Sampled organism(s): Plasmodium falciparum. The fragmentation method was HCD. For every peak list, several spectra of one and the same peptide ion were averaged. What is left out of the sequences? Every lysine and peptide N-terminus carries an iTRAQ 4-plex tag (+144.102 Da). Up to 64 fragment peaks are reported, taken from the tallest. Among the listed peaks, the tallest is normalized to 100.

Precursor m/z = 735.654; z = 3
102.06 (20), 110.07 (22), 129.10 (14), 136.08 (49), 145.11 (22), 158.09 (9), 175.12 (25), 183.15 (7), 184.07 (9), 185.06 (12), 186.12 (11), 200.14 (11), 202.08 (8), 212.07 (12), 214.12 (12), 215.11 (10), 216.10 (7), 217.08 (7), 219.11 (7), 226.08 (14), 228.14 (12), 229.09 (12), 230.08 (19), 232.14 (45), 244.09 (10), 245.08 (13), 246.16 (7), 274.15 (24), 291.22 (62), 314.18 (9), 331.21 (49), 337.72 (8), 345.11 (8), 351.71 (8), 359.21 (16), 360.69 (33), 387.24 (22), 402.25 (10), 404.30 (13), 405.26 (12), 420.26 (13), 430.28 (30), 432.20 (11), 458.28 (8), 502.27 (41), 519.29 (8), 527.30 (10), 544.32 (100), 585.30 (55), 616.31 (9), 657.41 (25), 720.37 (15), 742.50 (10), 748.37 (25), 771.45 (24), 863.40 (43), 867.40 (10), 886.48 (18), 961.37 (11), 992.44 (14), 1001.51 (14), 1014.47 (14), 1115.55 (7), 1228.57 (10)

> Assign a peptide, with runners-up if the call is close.
1. EIDT[+79.9663]YDENDDNINVVGR 0.99

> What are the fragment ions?
y5	544.32
b4-H3PO4	585.30
y3	331.21
imm Y	136.08
y2	232.14
b6-H3PO4	863.40
b3	502.27
y4	430.28
y6	657.41
b5-H3PO4	748.37
y1	175.12
b1	274.15
y7	771.45
b2	387.24
cleaved tag	145.11
imm E	102.06
internal ND	230.08
y8	886.48
internal EN-H2O	226.08
b7-H3PO4	992.44
y9	1001.51
internal DE	245.08
internal NI	228.14
internal NV	214.12
internal NV-CO	186.12
internal NI-CO	200.14
b6	961.37
internal EN	244.09
y5-NH3	527.30
y2-NH3	215.11
y1-NH3	158.09
y3-NH3	314.18
internal ND-CO	202.08
internal NDD	345.11
y10	1115.55
a1	246.16
internal EN-CO	216.10
internal DE-CO	217.08

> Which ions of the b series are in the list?
b1, b2, b3 and b6.

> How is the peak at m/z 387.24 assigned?
Ion b2 is the peak at m/z 387.24: the first 2 residues (EI), charge 1+.

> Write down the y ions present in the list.
y1, y2, y3, y4, y5, y6, y7, y8, y9 and y10.